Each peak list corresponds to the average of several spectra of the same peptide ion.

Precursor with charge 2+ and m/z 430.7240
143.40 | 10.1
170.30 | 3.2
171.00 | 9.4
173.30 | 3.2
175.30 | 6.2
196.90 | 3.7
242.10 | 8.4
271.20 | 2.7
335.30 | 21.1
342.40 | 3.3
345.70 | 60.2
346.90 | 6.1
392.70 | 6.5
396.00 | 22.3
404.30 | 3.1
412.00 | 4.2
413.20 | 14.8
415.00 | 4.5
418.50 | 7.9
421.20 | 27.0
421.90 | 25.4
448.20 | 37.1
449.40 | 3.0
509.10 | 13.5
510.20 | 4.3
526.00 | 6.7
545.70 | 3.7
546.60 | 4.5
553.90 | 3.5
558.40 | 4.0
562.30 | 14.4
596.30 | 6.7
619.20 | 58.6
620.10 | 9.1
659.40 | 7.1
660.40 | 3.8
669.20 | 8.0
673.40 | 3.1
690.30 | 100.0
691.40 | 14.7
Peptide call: GLAGNLC[Carbamidomethyl]R
ID confidence: 0.99
Modifications: carbamidomethylation on C7; Elemental formula: C34H61N13O11S; Calculated monoisotopic mass: 859.4334 Da; Backbone bonds with an ion: 5 of 7; Source protein: Putative xanthine dehydrogenase iron-sulfur-binding subunit XdhC (xdhC, Q46801); Location: 134-141
Peaks accounted for: 171.00 b2, 242.10 b3, 335.30 y2, 345.70 y6++, 413.20 b5, 421.90 precursor-H2O++, 448.20 y3, 449.40 y3 M+1, 509.10 b6-NH3, 510.20 b6-NH3 M+1, 562.30 y4, 619.20 y5, 620.10 y5 M+1, 669.20 b7-NH3, 690.30 y6, 691.40 y6 M+1

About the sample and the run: Source species: Escherichia coli. Fragmentation: CID. Fragments were measured at unit resolution, so match them within 0.5 m/z.